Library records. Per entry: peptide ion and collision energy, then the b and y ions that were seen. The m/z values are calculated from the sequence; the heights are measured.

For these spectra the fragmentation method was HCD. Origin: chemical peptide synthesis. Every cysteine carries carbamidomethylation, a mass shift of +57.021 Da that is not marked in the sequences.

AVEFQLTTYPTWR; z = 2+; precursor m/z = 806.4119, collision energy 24
<pre>
924.4574; 100 = y7
559.2987; 97 = y4
1037.5415; 68 = y8
722.3621; 47 = y5
823.4097; 46 = y6
300.1554; 38 = b3
1165.6000; 32 = y9
171.1128; 31 = b2
688.3665; 22 = b6
575.2824; 18 = b5
1312.6685; 17 = y10
447.2238; 14 = b4
656.8379; 7 = y10 2+
789.4141; 7 = b7
1441.7111; 7 = y11
175.1190; 6 = y1
361.1983; 4 = y2
583.3036; 4 = y9 2+
462.2459; 3 = y3
721.3591; 3 = y11 2+
890.4618; 3 = b8
1053.5251; 3 = b9
</pre>

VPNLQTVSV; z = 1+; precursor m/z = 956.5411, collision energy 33
<pre>
311.1714; 100 = b3
424.2554; 92 = b4
552.3140; 61 = b5
653.3617; 51 = b6
197.1284; 31 = b2
205.1183; 12 = y2
752.4301; 12 = b7
839.4622; 8 = b8
857.4727; 7 = y8
533.2930; 4 = y5
</pre>

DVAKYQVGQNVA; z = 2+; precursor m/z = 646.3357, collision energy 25
<pre>
601.8118; 100 = b11 2+
552.2776; 52 = b10 2+
804.4250; 42 = b7
1103.5480; 42 = b10
705.3566; 31 = b6
215.1026; 29 = b2
989.5051; 25 = b9
495.2562; 18 = b9 2+
1077.5687; 18 = y10
303.1663; 12 = y3
189.1234; 9 = y2
286.1397; 9 = b3
861.4465; 7 = b8
</pre>

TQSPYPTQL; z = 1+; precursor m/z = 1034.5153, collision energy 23
<pre>
458.2609; 100 = y4
718.3770; 97 = y6
805.4091; 56 = y7
903.4207; 26 = b8
577.2617; 19 = b5
775.3621; 11 = b7
621.3243; 5 = y5
674.3144; 5 = b6
260.1605; 3 = y2
317.1456; 3 = b3
</pre>

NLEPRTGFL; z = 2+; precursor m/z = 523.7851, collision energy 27
<pre>
690.3933; 100 = y6
819.4359; 50 = y7
228.1343; 34 = b2
357.1768; 19 = b3
132.1019; 5 = y1
915.4683; 4 = b8
345.7003; 3 = y6 2+
768.3999; 2 = b7
932.5200; 2 = y8
279.1703; 1 = y2
593.3406; 1 = y5
</pre>

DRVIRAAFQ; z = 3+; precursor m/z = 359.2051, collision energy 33
<pre>
391.7352; 100 = b7 2+
320.6981; 45 = b5 2+
356.2166; 42 = b6 2+
465.2694; 26 = b8 2+
147.0764; 25 = y1
272.1353; 9 = b2
484.2878; 6 = b4
782.4631; 6 = b7
371.2037; 4 = b3
</pre>

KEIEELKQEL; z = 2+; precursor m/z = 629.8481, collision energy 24
<pre>
564.3008; 100 = b9 2+
870.4931; 34 = b7
742.3981; 33 = b6
1001.5513; 25 = y8
1130.5940; 22 = y9
629.3141; 21 = b5
517.2980; 19 = y4
500.2715; 18 = b4
998.5517; 17 = b8
888.4673; 16 = y7
389.2031; 15 = y3
759.4247; 15 = y6
371.2289; 13 = b3
499.7795; 13 = b8 2+
261.1445; 9 = y2
258.1448; 7 = b2
132.1019; 5 = y1
1127.5942; 1 = b9
</pre>

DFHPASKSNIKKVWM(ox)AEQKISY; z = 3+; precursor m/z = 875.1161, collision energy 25
<pre>
400.1616; 100 = b3
1112.5934; 100 = y19 2+
726.9016; 29 = b13 2+
993.4987; 14 = b17 2+
1057.5281; 14 = b18 2+
</pre>

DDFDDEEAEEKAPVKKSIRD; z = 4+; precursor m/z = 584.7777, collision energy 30
<pre>
653.6603; 100 = y17 3+
702.6832; 75 = y18 3+
615.3181; 62 = y16 3+
231.0612; 51 = b2
735.9174; 32 = y13 2+
700.3988; 16 = y12 2+
800.4387; 16 = y14 2+
576.9757; 15 = y15 3+
618.3569; 12 = y5
635.8775; 12 = y11 2+
922.4734; 12 = y16 2+
378.1296; 11 = b3
471.7902; 11 = y8 2+
490.2620; 11 = y4
507.3087; 9 = y9 2+
533.9615; 9 = y14 3+
864.9600; 8 = y15 2+
490.9473; 7 = y13 3+
979.9869; 7 = y17 2+
373.7296; 5 = y6 2+
746.4519; 5 = y6
942.5731; 5 = y8
309.6821; 4 = y5 2+
741.0255; 4 = y19 3+
134.0448; 3 = y1
493.1565; 2 = b4
1013.6102; 2 = y9
403.2299; 1 = y3
424.2541; 1 = y11 3+
735.0220; 1 = b19 3+
845.5203; 1 = y7
</pre>

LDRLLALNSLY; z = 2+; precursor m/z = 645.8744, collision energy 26
<pre>
498.7955; 100 = b9 2+
996.5837; 97 = b9
182.0812; 57 = y1
795.5087; 54 = b7
295.1652; 43 = y2
611.3875; 39 = b5
1109.6677; 36 = b10
682.4246; 34 = b6
909.5516; 34 = b8
455.2794; 24 = b8 2+
496.2402; 10 = y4
555.3375; 10 = b10 2+
382.1973; 9 = y3
498.3035; 9 = b4
609.3243; 6 = y5
385.2194; 4 = b3
398.2580; 4 = b7 2+
680.3614; 4 = y6
</pre>

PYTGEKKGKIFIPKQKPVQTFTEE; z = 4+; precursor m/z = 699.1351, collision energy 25
<pre>
882.8267; 100 = b23 3+
148.0604; 89 = y1
839.8124; 83 = b22 3+
681.8926; 67 = b12 2+
806.1299; 61 = b21 3+
845.1390; 33 = y22 3+
277.1030; 22 = y2
378.1507; 22 = y3
261.1234; 17 = b2
551.8164; 17 = b10 2+
615.3646; 17 = b16 3+
723.4245; 17 = b19 3+
757.1071; 17 = b20 3+
680.7383; 11 = b18 3+
794.4665; 11 = b14 2+
899.4935; 11 = y23 3+
950.4465; 11 = y8
495.2744; 6 = b9 2+
625.3506; 6 = b11 2+
716.3776; 6 = y12 2+
</pre>

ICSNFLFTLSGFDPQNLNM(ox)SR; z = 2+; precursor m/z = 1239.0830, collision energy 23
<pre>
975.4677; 100 = y8
1381.6165; 64 = y12
523.2293; 37 = y4
1090.4946; 37 = y9
1294.5845; 37 = y11
1595.7483; 37 = y14
622.2654; 25 = b5
1742.8167; 24 = y15
1502.6985; 23 = b13
882.4178; 22 = b7
1096.5496; 20 = b9
1494.7006; 18 = y13
735.3494; 17 = b6
636.3134; 16 = y5
409.1864; 15 = y3
750.3563; 15 = y6
175.1190; 14 = y1
1237.5630; 13 = y10
983.4655; 11 = b8
475.1969; 9 = b4
</pre>